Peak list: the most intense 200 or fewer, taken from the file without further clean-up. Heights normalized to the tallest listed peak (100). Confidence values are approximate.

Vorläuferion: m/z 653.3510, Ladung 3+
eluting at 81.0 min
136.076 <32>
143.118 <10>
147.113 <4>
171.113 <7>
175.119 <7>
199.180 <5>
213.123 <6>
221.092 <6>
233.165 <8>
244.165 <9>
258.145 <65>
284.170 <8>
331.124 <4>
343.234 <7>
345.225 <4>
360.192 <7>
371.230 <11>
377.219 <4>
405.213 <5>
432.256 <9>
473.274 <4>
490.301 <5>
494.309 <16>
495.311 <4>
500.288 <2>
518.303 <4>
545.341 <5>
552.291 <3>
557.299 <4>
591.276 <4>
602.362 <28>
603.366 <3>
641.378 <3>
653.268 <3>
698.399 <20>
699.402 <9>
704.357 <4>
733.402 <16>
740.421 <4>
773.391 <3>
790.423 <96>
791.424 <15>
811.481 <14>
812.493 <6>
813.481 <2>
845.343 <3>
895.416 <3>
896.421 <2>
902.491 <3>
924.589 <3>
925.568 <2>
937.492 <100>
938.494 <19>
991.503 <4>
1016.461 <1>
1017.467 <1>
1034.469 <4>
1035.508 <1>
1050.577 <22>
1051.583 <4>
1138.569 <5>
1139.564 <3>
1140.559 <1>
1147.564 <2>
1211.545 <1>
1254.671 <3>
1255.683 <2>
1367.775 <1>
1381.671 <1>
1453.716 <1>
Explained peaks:
- Y immonium, 136.076
- y1, 147.113
- b2, 221.092
- y2, 284.170
- internal SDQ, 331.124
- y4, 494.309
- y4 iso1, 495.311
- y9-NH3++, 518.303
- b5, 591.276
- y5, 641.378
- y6, 698.399
- y6 iso1, 699.402
- b6, 704.357
- b7-H2O, 773.391
- y7, 811.481
- b9-H2O, 1016.461
- b9-H2O iso1, 1017.467
- b9, 1034.469
- b10, 1147.564
- y11, 1254.671
- y11 iso1, 1255.683
- y12, 1367.775
Assignment: YGEQLLSDQLLGFPLHK 99%
Mods: none; Molecular formula: C91H140N22O26; Mass error: +0.1 ppm; Share of listed intensity explained: 22%; Bond coverage: 10 of 16; Source protein: Neurite extension and migration factor (Nexmif, Q5DTT1); Residues: 195-211; Neutral mass: 1957.031 Da; Residues whose order the peaks leave open: Y1-G2, E3-L5, S7-Q9, P14-L15
Apparently also in the isolation window: VAYGIDSLFSFYHNVPK, 3+, precursor 653.00. Ions: b2 171.113, y2 244.165, y3 343.234, y8 991.503, y9 1138.569, y12 1453.716

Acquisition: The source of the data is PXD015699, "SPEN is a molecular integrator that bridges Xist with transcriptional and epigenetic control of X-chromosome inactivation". The sample is from Mus musculus. Sample details: material: nuclear extract; extract: GFP-trap immunoprecipitate. Proteolytic enzyme: trypsin. Spectra from Q Exactive HF-X, fragmentation method HCD.